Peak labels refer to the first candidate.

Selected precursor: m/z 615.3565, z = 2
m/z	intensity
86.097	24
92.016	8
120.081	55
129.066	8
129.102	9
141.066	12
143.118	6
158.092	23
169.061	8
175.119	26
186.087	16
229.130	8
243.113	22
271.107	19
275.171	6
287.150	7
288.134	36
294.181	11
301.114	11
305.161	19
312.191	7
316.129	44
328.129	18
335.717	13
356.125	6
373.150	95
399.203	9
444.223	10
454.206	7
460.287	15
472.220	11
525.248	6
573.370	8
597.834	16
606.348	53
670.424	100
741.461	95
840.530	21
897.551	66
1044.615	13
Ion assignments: none made
Peptide candidates: unassigned

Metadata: The sample was sourced from Sus scrofa domesticus. Conditions of this sample: material: decellularized heart extracellular matrix hydrogel. Protein cleavage by trypsin. Fragmentation was carried out by HCD, with Q Exactive HF as the instrument.